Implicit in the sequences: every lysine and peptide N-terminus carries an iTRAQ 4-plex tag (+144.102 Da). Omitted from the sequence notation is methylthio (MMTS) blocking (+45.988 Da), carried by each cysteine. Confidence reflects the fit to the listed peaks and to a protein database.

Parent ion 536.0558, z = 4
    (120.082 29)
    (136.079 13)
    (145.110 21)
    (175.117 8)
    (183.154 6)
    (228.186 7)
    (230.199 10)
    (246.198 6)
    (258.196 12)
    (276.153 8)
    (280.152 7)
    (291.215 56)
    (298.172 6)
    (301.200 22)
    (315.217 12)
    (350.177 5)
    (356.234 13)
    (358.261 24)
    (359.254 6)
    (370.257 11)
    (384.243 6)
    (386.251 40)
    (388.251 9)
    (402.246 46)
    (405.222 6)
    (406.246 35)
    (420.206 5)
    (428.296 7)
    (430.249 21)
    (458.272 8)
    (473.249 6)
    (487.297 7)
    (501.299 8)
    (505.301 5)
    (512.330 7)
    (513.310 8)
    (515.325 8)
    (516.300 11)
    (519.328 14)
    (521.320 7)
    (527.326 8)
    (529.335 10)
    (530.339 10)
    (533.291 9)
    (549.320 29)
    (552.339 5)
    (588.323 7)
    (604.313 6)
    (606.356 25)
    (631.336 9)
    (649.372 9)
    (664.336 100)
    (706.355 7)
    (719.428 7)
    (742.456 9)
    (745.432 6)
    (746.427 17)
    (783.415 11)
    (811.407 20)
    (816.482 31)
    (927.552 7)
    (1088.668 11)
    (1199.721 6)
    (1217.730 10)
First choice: LGAYDFIEKPLSLDK - 99%
Calculated monoisotopic mass: 2140.2145 Da; Matched intensity: 61%; Backbone bonds with an ion: 13 of 14; Measured neutral mass: 2140.194 Da; Order taken from the database: E8-K9
What each peak is: 291.22 y_1; 406.25 y_2; 519.33 y_3; 606.36 y_4; 719.43 y_5; 816.48 y_6; 1217.73 y_8; 258.20 b_1; 315.22 b_2; 386.25 b_3; 549.32 b_4; 664.34 b_5; 811.41 b_6; 1199.72 y_8-H2O; 230.20 a_1; 358.26 a_3; 521.32 a_4; 783.42 a_6; 370.26 internal KP; 402.25 internal EK; 120.08 immonium F; 145.11 tag ion

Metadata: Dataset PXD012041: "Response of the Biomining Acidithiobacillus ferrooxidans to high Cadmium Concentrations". Sample: Acidithiobacillus ferrooxidans ATCC 53993. Conditions of this sample: strain: ATCC 53993; material: cells; itraq mix: control (114), adapted to 100 mM CdSO4 (115), 60 min shock in 75 mM CdSO4 (116). Digest: trypsin. Recorded on TripleTOF 5600.